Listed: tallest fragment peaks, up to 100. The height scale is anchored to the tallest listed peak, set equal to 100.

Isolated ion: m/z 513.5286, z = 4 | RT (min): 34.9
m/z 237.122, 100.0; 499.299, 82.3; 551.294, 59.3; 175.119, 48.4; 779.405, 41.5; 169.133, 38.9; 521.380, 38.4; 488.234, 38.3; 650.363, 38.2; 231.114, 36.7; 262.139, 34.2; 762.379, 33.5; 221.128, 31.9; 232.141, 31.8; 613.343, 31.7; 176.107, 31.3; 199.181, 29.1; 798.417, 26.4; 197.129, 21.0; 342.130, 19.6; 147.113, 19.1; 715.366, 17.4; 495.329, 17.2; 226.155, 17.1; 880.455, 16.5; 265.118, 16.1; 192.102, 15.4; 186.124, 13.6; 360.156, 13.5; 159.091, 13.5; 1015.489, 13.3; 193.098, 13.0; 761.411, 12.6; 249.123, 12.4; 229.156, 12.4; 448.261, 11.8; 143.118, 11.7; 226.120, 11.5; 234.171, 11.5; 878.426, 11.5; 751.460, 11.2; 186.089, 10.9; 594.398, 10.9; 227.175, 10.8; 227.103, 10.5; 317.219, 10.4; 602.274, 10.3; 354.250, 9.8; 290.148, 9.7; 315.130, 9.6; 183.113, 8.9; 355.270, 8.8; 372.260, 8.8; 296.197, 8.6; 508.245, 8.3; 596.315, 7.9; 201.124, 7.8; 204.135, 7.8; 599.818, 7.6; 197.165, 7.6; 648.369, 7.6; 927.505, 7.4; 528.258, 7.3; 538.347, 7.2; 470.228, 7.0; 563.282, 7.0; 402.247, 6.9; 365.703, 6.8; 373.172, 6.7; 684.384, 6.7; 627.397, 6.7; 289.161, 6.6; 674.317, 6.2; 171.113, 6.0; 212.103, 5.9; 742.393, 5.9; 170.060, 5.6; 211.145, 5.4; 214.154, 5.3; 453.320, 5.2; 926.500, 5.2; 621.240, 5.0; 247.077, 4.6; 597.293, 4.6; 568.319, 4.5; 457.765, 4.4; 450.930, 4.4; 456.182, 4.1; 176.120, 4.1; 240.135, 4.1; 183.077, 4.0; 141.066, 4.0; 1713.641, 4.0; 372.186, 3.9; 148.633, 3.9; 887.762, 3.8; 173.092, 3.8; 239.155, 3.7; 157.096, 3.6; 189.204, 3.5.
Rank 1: LGKPVVATGNVHYLNPEDK (possible) / IGKPVVATGNVHYLNPEDK (possible)
These differ only by I and L, which have the same mass.
Observed mass: 2050.085 Da
Peak identities, taking the likeliest candidate:
m/z 143.12: a2
m/z 147.11: y1
m/z 171.11: b2
m/z 262.14: y2
m/z 372.19: y9^3
m/z 373.17: y3-H2O
m/z 470.23: y4-H2O
m/z 488.23: y4
m/z 495.33: b5
m/z 508.25: y8^2
m/z 594.40: b6
m/z 602.27: y5
m/z 715.37: y6
m/z 878.43: y7
m/z 1015.49: y8
Probable second peptide in the scan: FTEVGYVGR, charge 2, m/z 514.26; its peaks: y1 175.12, y2 232.14, b2 249.12, y5 551.29, y6 650.36, y7 779.41, y8 880.46

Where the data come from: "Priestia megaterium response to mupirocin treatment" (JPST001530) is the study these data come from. Material from Priestia megaterium NBRC 15308 = ATCC 14581 was analysed. Sample details: strain: NBRC 15308 (ATCC 14581). Protease: trypsin. Tandem mass spectra were obtained on Q Exactive.